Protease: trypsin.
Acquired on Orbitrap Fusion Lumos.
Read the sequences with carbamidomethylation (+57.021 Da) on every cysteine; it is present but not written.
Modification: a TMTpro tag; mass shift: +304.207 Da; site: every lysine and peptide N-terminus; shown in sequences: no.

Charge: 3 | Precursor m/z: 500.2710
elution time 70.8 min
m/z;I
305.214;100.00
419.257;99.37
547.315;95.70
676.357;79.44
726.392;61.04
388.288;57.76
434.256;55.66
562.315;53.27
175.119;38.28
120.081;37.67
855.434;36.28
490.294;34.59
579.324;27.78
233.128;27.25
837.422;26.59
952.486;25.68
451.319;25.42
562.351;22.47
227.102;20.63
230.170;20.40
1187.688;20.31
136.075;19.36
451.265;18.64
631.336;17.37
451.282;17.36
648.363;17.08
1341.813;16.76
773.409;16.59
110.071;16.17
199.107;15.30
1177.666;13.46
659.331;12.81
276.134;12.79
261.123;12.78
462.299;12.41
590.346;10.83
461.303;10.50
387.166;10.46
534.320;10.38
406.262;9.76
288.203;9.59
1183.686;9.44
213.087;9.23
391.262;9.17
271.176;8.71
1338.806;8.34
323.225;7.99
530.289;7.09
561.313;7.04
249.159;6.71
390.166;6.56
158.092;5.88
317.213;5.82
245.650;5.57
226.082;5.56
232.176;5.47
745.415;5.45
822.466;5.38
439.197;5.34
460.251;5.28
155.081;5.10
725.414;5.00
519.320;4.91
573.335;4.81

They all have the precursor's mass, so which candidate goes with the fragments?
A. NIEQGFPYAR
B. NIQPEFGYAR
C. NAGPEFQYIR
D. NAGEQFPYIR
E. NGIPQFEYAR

Answer: C, NAGPEFQYIR. b and y ions matched in the spectrum: 2 for A, 2 for B, 11 for C, 8 for D and 2 for E.

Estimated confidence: almost certain
Fragment matches: 120.081: F immonium; 136.075: Y immonium; 155.081: int GP; 158.092: y1-NH3; 175.119: y1; 199.107: int PE-CO; 227.102: int PE; 271.176: y2-NH3; 276.134: int FQ; 288.203: y2; 305.214: intact tag; 391.262: a1; 419.257: b1; 439.197: int FQY; 451.265: y3; 462.299: a2; 490.294: b2; 519.320: a3; 530.289: b3-NH3; 547.315: b3; 561.313: y4-H2O; 579.324: y4; 726.392: y5; 745.415: a5; 773.409: b5; 837.422: y6-H2O; 855.434: y6; 952.486: y7